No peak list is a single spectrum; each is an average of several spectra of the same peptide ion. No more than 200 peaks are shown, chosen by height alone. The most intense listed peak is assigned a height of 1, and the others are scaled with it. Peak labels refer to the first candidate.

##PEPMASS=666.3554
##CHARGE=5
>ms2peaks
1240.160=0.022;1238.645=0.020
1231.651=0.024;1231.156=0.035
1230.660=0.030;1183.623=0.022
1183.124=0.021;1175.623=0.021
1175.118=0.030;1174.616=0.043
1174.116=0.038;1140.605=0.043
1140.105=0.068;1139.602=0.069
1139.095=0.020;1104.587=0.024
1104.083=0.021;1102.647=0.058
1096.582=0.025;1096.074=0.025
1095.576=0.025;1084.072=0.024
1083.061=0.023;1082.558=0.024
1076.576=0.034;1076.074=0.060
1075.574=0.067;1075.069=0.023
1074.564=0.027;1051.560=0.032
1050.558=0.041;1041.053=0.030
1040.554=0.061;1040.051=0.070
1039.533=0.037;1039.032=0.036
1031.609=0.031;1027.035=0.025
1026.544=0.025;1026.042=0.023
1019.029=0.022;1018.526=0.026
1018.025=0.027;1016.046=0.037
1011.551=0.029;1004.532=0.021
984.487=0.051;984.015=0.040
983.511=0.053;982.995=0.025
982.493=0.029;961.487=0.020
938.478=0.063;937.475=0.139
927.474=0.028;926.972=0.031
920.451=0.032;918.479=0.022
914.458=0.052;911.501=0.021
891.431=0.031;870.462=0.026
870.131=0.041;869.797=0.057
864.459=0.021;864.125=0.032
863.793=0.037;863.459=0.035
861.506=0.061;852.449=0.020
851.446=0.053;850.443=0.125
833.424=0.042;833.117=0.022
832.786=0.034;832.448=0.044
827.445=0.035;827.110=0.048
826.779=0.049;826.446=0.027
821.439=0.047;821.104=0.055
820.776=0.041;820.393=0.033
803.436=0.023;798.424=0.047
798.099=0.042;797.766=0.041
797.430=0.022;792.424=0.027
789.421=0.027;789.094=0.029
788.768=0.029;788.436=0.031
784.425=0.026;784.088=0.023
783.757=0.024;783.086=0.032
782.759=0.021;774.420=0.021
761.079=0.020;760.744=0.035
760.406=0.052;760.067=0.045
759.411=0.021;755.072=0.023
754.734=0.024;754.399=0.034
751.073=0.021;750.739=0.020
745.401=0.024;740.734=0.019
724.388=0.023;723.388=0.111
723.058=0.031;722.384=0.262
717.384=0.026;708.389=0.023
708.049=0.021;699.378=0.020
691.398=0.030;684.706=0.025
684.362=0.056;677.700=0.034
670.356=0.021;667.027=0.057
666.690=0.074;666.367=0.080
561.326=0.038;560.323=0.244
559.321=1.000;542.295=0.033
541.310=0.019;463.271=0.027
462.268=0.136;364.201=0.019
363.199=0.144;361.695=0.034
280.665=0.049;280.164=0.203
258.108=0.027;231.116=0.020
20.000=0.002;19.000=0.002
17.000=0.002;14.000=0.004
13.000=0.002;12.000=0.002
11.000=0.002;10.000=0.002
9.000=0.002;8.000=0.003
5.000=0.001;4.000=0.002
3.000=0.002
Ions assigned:
| m/z | ion |
|---|---|
| 363.199 | y_3 |
| 462.268 | y_4 |
| 559.321 | y_5 |
| 280.164 | y_5++ |
| 722.384 | y_6 |
| 361.695 | y_6++ |
| 850.443 | y_7 |
| 937.475 | y_8 |
| 1050.558 | y_9 |
| 258.108 | b_3 |
| 684.362 | b_13++ |
| 926.972 | b_17++ |
| 983.511 | b_18++ |
| 1040.051 | b_19++ |
| 1075.574 | b_20++ |
| 717.384 | b_20+++ |
| 1139.602 | b_21++ |
| 760.067 | b_21+++ |
| 797.766 | b_22+++ |
| 826.779 | b_23+++ |
| 541.310 | y_5-H2O |
| 542.295 | y_5-NH3 |
| 833.424 | y_7-NH3 |
| 920.451 | y_8-NH3 |
| 1230.660 | b_23-H2O++ |
| 280.665 | y_5++ isotope |
| 364.201 | y_3 isotope |
| 463.271 | y_4 isotope |
| 560.323 | y_5 isotope |
| 561.326 | y_5 2nd isotope |
| 723.388 | y_6 isotope |
| 724.388 | y_6 2nd isotope |
| 760.406 | b_21+++ isotope |
| 760.744 | b_21+++ 2nd isotope |
| 761.079 | b_21+++ 3rd isotope |
| 798.099 | b_22+++ isotope |
| 798.424 | b_22+++ 2nd isotope |
| 827.110 | b_23+++ isotope |
| 827.445 | b_23+++ 2nd isotope |
| 851.446 | y_7 isotope |
| 852.449 | y_7 2nd isotope |
| 927.474 | b_17++ isotope |
| 938.478 | y_8 isotope |
| 984.015 | b_18++ isotope |
| 1040.554 | b_19++ isotope |
| 1041.053 | b_19++ 2nd isotope |
| 1051.560 | y_9 isotope |
| 1076.074 | b_20++ isotope |
| 1076.576 | b_20++ 2nd isotope |
| 1140.105 | b_21++ isotope |
| 1140.605 | b_21++ 2nd isotope |
| 1231.156 | b_23-H2O++ isotope |
| 1231.651 | b_23-H2O++ 2nd isotope |
Proposed peptide: AGEGEAVRVDLNRPMKEILAQLSQYPVSTR
Confidence in the match: 0.99
Chemical formula: C143H239N43O46S
Calculated monoisotopic mass: 3326.7405 Da
Explained intensity: 60%
Source protein: Fumarate hydratase class I, aerobic (fumA, P0AC33)
Order not fixed by the main ion series: A1-E3, G4-R13, P14-E17, S28-R30

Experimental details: Source organism: Escherichia coli. These are HCD spectra.